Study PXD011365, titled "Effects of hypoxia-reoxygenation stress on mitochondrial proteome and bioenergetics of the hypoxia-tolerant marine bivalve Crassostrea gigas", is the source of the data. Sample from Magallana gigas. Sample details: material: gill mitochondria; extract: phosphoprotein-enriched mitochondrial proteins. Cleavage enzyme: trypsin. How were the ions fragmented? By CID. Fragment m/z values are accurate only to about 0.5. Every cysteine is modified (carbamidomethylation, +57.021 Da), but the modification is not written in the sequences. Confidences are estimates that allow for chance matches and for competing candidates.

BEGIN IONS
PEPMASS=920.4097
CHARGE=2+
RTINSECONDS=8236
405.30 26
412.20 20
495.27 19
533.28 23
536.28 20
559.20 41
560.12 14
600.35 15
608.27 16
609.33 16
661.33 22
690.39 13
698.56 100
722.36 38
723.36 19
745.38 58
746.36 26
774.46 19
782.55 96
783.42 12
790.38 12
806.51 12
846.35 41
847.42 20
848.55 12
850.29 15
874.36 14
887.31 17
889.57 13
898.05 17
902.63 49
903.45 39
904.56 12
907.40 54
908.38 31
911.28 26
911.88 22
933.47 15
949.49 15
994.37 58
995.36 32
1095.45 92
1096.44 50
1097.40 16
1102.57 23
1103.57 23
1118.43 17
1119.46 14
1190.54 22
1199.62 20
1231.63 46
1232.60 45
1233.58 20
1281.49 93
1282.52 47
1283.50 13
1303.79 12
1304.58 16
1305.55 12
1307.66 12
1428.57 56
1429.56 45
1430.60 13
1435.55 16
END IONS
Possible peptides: {"DPAQFWTSGQWMTER": "99%"}
Mods: none | Formula: C82H114N22O25S | Monoisotopic mass: 1838.8046 Da | Mass error: +0.1 ppm | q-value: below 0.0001 | Precursor neutral mass: 1838.805 Da | Residues the ladder does not order: D1-Q4, T13-R15
Matched peaks: 405.30 (y3 +TER) | 536.28 (y4 +M) | 722.36 (y5 +W) | 850.29 (y6 +Q) | 907.40 (y7 +G) | 994.37 (y8 +S) | 1095.45 (y9 +T) | 1281.49 (y10 +W) | 1428.57 (y11 +F) | 412.20 (b4) | 559.20 (b5 +F) | 745.38 (b6 +W) | 846.35 (b7 +T) | 933.47 (b8 +S) | 1118.43 (b10 +GQ) | 1304.58 (b11 +W) | 1435.55 (b12 +M) | 911.28 (parent-H2O^2) | 560.12 (b5+i) | 723.36 (y5+i) | 746.36 (b6+i) | 847.42 (b7+i) | 908.38 (y7+i) | 995.36 (y8+i) | 1096.44 (y9+i) | 1119.46 (b10+i) | 1282.52 (y10+i) | 1305.55 (b11+i) | 1429.56 (y11+i)